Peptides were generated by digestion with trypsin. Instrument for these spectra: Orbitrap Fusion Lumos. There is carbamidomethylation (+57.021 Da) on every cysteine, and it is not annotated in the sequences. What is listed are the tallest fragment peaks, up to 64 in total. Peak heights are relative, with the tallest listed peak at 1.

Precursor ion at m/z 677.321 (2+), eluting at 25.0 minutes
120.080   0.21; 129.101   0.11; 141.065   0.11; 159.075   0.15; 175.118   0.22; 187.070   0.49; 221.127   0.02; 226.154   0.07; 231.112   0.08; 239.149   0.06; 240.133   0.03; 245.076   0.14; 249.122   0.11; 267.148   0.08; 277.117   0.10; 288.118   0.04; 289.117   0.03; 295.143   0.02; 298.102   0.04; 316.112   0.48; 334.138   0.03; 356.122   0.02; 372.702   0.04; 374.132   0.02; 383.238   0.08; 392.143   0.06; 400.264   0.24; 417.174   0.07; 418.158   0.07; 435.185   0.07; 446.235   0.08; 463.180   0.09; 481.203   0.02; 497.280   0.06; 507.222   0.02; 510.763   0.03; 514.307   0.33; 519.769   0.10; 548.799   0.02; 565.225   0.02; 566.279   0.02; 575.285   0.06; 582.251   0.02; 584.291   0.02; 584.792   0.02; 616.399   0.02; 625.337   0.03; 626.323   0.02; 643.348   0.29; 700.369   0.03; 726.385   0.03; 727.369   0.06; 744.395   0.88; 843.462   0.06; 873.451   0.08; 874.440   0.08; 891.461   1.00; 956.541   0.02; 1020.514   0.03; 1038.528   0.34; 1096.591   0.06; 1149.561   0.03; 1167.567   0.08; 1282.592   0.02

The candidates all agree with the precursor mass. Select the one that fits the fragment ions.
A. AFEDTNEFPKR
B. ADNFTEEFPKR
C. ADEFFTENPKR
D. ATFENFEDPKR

C, i.e. ADEFFTENPKR.

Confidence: 0.99
Fragment ions:
Imm-F	120.080
a2	159.075
y1	175.118
b2	187.070
int(FT-CO)	221.127
int(PK)	226.154
int(FT-H2O)	231.112
int(DE)	245.076
int(FT)	249.122
int(FF-CO)	267.148
int(EF)	277.117
a3	288.118
int(FF)	295.143
b3-H2O	298.102
b3	316.112
y6++	372.702
int(DEF-H2O)	374.132
y3-NH3	383.238
int(DEF)	392.143
y3	400.264
a4	435.185
y7++	446.235
b4	463.180
y4-NH3	497.280
y8-H2O++	510.763
y4	514.307
y8++	519.769
y9-H2O++	575.285
y9++	584.291
y9++ 13C	584.792
y5-H2O	625.337
y5-NH3	626.323
y5	643.348
y6-H2O	726.385
y6-NH3	727.369
y6	744.395
y7-H2O	873.451
y7-NH3	874.440
y7	891.461
y8-H2O	1020.514
y8	1038.528
y9-H2O	1149.561
y9	1167.567
y10	1282.592